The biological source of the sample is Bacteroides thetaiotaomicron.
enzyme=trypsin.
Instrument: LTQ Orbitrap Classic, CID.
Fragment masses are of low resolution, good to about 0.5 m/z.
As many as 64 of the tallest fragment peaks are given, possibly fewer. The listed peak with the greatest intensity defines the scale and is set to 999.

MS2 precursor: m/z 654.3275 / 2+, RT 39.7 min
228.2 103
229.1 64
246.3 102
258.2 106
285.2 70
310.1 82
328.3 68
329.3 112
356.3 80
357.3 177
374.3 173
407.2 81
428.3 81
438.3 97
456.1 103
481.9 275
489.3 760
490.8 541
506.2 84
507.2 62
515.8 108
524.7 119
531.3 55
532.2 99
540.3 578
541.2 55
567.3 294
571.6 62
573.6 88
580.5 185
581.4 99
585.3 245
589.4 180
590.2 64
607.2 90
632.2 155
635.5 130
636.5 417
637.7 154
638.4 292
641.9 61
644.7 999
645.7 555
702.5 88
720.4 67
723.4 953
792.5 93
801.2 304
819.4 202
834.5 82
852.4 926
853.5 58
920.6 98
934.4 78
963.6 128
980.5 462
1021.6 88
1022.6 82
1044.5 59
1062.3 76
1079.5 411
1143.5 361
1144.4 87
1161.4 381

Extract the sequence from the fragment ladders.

A neutral mass of 1306.640 Da follows from the precursor at m/z 654.3275 with charge 2+.

In the y series, reading runs from the C-terminus and begins at water plus a proton (19.018):
y2 246.3: +227.3 = a gap, perhaps A + R, or K/Q + V, or L/I + N
y3 374.3: +128.0 = K/Q
y4 489.3: +115.0 = D
y? 723.4: +234.1 = a gap (residues unknown)
y? 852.4: +129.0 = E
y? 980.5: +128.1 = K/Q
y? 1079.5: +99.0 = V
MH+ - last y ion: 228.1 = a gap, perhaps D + L/I, or E + V, or M + P, or N + N

b ladder, starting at 1.007 for a proton, read from the N-terminus:
b? 328.3: +327.3 = a gap (residues unknown)
b? 456.1: +127.8 = K/Q
b? 585.3: +129.2 = E
b? 819.4: +234.1 = a gap (residues unknown)
b? 934.4: +115.0 = D
b? 1161.4: +227.0 = a gap, perhaps A + R, or K/Q + V, or L/I + N
Delta mass, final b ion to full peptide (MH+ minus water): 128.2 = K/Q

The complement of y 246.3 lies 99.0 from b 1161.4: V

These steps get as far as <gap 228.1>V(K/Q)E<gap 234.1>D(K/Q)V(K/Q), leaving the gaps open.

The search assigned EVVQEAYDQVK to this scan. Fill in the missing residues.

228.1 = EV (calculated 228.111)
234.1 = AY (calculated 234.100)
Calculated mass 1306.640 Da; observed 1306.640 Da.

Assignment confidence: almost certain
Peak identities: 246.3 [y2], 374.3 [y3], 489.3 [y4], 723.4 [y6], 852.4 [y7], 980.5 [y8], 490.8 [y8^2], 1079.5 [y9], 540.3 [y9^2], 328.3 [b3], 456.1 [b4], 585.3 [b5], 819.4 [b7], 934.4 [b8], 1161.4 [b10], 228.2 [y2-H2O], 356.3 [y3-H2O], 357.3 [y3-NH3], 834.5 [y7-H2O], 481.9 [y8-H2O^2], 531.3 [y9-H2O^2], 310.1 [b3-H2O], 438.3 [b4-H2O], 567.3 [b5-H2O], 638.4 [b6-H2O], 1044.5 [b9-H2O], 1143.5 [b10-H2O], 428.3 [a4], 853.5 [y7 iso1], 1144.4 [b10-H2O iso1]